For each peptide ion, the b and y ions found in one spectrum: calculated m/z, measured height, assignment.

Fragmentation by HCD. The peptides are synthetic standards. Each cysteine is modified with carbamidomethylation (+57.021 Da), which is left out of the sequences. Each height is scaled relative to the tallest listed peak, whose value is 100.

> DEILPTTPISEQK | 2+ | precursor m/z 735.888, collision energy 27
147.113: 0.5 y_1
245.077: 38.6 b_2
275.171: 0.9 y_2
351.195: 0.3 y_6(2+)
358.161: 62.0 b_3
401.719: 0.2 y_7(2+)
404.214: 0.3 y_3
471.245: 9.7 b_4
491.246: 2.9 y_4
500.769: 19.2 y_9(2+)
557.311: 8.8 y_10(2+)
568.298: 0.4 b_5
604.330: 0.3 y_5
701.383: 10.9 y_6
770.393: 0.6 b_7
802.430: 4.1 y_7
903.478: 4.0 y_8
1000.531: 100.0 y_9
1113.615: 11.9 y_10
1226.699: 1.1 y_11

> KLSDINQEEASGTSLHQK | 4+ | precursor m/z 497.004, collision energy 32
147.113: 71.1 y_1
242.186: 16.8 b_2
263.161: 1.8 y_4(2+)
275.171: 21.9 y_2
306.677: 4.0 y_5(2+)
329.218: 10.0 b_3
336.190: 13.7 b_6(2+)
385.711: 25.3 y_7(2+)
400.219: 7.2 b_7(2+)
412.230: 41.8 y_3
429.227: 57.3 y_8(2+)
444.245: 100.0 b_4
464.740: 30.9 b_8(2+)
464.746: 30.9 y_9(2+)
525.314: 14.3 y_4
557.329: 57.7 b_5
593.789: 9.1 y_11(2+)
608.296: 7.9 b_11(2+)
612.346: 45.2 y_5
613.634: 25.2 b_17(3+)
619.638: 21.6 y_17(3+)
671.372: 24.0 b_6
713.394: 19.9 y_6
770.416: 36.5 y_7
799.431: 11.4 b_7
857.448: 37.3 y_8
928.473: 19.4 b_8
928.485: 19.4 y_9
1057.516: 7.2 b_9
1057.527: 7.2 y_10

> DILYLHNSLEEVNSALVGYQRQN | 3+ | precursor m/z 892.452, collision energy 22
133.061: 6.8 y_1
261.119: 3.7 y_2
417.220: 11.9 y_3
545.279: 15.1 y_4
664.330: 35.8 b_11(2+)
708.342: 19.4 y_5
713.864: 20.0 b_12(2+)
765.364: 100.0 y_6
770.886: 20.2 b_13(2+)
814.402: 34.9 b_14(2+)
849.920: 43.8 b_15(2+)
864.432: 52.3 y_7
906.462: 65.9 b_16(2+)
955.997: 36.3 b_17(2+)
956.484: 31.2 b_8
977.516: 12.6 y_8
984.507: 17.1 b_18(2+)
1048.553: 6.7 y_9
1208.119: 14.7 b_21(2+)
1327.653: 7.9 b_11

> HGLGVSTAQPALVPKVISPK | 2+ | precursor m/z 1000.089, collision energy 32
147.113: 6.2 y_1
195.088: 24.0 b_2
244.166: 28.3 y_2
308.172: 18.9 b_3
331.198: 34.6 y_3
365.193: 18.1 b_4
444.282: 16.1 y_4
464.262: 45.0 b_5
510.267: 5.0 b_11(2+)
526.347: 4.4 y_10(2+)
543.350: 10.6 y_5
551.294: 13.3 b_6
566.809: 5.8 b_12(2+)
616.343: 3.6 b_13(2+)
652.341: 9.8 b_7
723.378: 25.4 b_8
768.498: 91.3 y_7
778.451: 18.5 b_16(2+)
834.993: 10.5 b_17(2+)
851.437: 86.5 b_9
867.566: 20.3 y_8
878.509: 13.2 b_18(2+)
931.559: 15.7 y_19(2+)
980.650: 7.1 y_9
1019.527: 13.1 b_11
1051.687: 3.6 y_10
1132.611: 29.7 b_12
1148.740: 100.0 y_11
1231.679: 97.0 b_13
1276.799: 15.3 y_12
1347.836: 15.1 y_13
1448.884: 14.0 y_14
1456.827: 3.1 b_15
1535.916: 31.8 y_15
1555.896: 3.9 b_16
1634.984: 4.4 y_16
1668.979: 7.3 b_17
1692.005: 12.6 y_17
1756.012: 4.8 b_18
1805.089: 4.0 y_18

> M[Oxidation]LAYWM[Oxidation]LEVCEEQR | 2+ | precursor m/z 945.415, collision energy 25
175.119: 10.9 y_1
261.127: 80.6 b_2
303.178: 16.2 y_2
332.164: 100.0 b_3
432.220: 11.9 y_3
495.227: 37.5 b_4
561.263: 15.4 y_4
681.307: 24.3 b_5
698.305: 12.2 y_10(2+)
721.293: 72.6 y_5
779.837: 13.7 y_11(2+)
815.355: 16.2 y_12(2+)
820.362: 48.5 y_6
828.342: 19.9 b_6
941.426: 17.2 b_7
949.404: 64.6 y_7
1062.488: 60.6 y_8
1070.469: 13.1 b_8
1169.537: 21.6 b_9
1209.524: 63.3 y_9
1395.603: 59.9 y_10
1558.667: 29.2 y_11

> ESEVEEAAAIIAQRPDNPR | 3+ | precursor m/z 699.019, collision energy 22
175.119: 1.3 y_1
217.082: 5.3 b_2
346.124: 13.8 b_3
377.701: 1.2 y_6(2+)
386.215: 3.4 y_3
441.731: 1.2 y_7(2+)
445.193: 9.0 b_4
477.249: 8.8 y_8(2+)
533.791: 10.5 y_9(2+)
574.235: 3.5 b_5
590.333: 13.2 y_10(2+)
598.294: 1.7 y_5
625.852: 27.5 y_11(2+)
661.370: 37.3 y_12(2+)
696.889: 54.2 y_13(2+)
703.278: 2.9 b_6
749.381: 1.8 b_14(2+)
761.410: 69.0 y_14(2+)
825.932: 100.0 y_15(2+)
875.466: 28.6 y_16(2+)
939.987: 9.1 y_17(2+)
953.491: 2.0 y_8
983.503: 3.7 y_18(2+)